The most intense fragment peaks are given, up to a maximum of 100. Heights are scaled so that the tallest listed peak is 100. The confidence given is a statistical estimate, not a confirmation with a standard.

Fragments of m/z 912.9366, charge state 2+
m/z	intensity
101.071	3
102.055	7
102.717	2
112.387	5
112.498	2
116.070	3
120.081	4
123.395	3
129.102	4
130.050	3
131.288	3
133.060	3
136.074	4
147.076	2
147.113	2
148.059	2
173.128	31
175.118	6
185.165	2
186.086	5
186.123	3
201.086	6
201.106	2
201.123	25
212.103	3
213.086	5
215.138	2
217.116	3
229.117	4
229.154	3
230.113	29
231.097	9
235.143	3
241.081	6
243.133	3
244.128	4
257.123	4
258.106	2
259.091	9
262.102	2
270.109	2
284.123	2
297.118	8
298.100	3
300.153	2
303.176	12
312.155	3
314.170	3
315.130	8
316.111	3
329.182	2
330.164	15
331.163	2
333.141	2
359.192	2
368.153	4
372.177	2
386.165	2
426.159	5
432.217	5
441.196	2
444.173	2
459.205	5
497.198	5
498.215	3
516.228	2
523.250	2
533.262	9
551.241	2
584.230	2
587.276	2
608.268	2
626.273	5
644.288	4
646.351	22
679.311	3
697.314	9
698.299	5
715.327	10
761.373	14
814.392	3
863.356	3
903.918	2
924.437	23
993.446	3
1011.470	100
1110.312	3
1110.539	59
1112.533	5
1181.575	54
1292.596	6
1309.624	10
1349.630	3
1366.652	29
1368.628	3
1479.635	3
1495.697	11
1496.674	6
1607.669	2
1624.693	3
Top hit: SLEEGQAVSYDLTEGAR (very high, 99%)
Modifications: none | Molecular formula: C76H121N21O31 | Monoisotopic mass: 1823.8537 Da | Error: +2.7 ppm | Share of listed intensity explained: 77% | Residues the ladder does not order: S1-L2, G15-A16
Assigned peaks: 175.118 is y1; 303.176 is y3; 432.217 is y4; 533.262 is y5; 646.351 is y6; 761.373 is y7; 924.437 is y8; 1011.470 is y9; 1110.539 is y10; 1181.575 is y11; 1309.624 is y12; 1366.652 is y13; 1495.697 is y14; 201.123 is b2; 330.164 is b3; 459.205 is b4; 516.228 is b5; 644.288 is b6; 715.327 is b7; 814.392 is b8; 1292.596 is b12; 1349.630 is y13-NH3; 312.155 is b3-H2O; 441.196 is b4-H2O; 498.215 is b5-H2O; 626.273 is b6-H2O; 697.314 is b7-H2O; 698.299 is b7-NH3; 173.128 is a2; 903.918 is parent-H2O²⁺; 186.086 is int. GQ; 213.086 is int. TE-H2O; 215.138 is int. LT; 229.117 is int. DL; 231.097 is int. TE; 241.081 is int. EE-H2O; 243.133 is int. LE; 257.123 is int. GQA; 258.106 is int. EGA; 259.091 is int. EE; 297.118 is int. EGQ-H2O; 298.100 is int. EEG-H2O; 315.130 is int. EGQ; 316.111 is int. EEG; 372.177 is int. LEE; 386.165 is int. EGQA; 444.173 is int. EEGQ; 101.071 is Imm-Q; 102.055 is Imm-E; 136.074 is Imm-Y

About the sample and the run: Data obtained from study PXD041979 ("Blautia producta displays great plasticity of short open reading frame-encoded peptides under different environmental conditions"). Organism(s): Blautia producta ATCC 27340 = DSM 2950. These conditions combined YCFA or BHI medium, different pH values and supplements (yeast extract, short-chain fatty acids or LPS). Full proteomes and low-molecular-weight fractions (after acidic or basic depletion of large proteins) were analysed by bottom-up proteomics, and two conditions were also analysed by top-down proteomics. Sample details: strain: DSM 2950; genome: CP039126; material: cells; time: exponential phase; medium: YCFA; extract: low-molecular-weight fraction, basic depletion (ACN/TEAB). Protease used: trypsin. MS/MS fragmentation: HCD.